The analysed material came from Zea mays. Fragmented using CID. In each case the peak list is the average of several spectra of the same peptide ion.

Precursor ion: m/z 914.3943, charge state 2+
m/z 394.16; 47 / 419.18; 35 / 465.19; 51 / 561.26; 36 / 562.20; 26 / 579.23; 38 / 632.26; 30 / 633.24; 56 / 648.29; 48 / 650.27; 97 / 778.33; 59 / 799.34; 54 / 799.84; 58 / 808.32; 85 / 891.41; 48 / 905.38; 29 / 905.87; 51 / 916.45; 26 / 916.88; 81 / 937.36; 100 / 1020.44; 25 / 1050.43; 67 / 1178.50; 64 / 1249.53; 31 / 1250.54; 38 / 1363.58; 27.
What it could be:
1. TEYANAQLEC(cam)SAADER: firm
Modifications: carbamidomethylation on C10; Calculated mass: 1826.7741 Da; Backbone bonds with an ion: 11 of 15; Residues the ladder does not order: T1-E2, D14-R16
Assigned peaks:
y_8+	937.36
b_6+	650.27
y_7+	808.32
y_9+	1050.43
y_10+	1178.50
b_7+	778.33
y_14++ isotope	799.84
b_6-NH3+	633.24
y_14++	799.34
p-NH3++	905.87
b_4+	465.19
y_6+	648.29
b_8+	891.41
b_3+	394.16
b_5+	579.23
y_11+ isotope	1250.54
y_5+	561.26
y_3+	419.18
y_11+	1249.53
b_6-H2O+	632.26
p-H2O++	905.38
y_12+	1363.58
b_5-NH3+	562.20
b_9+	1020.44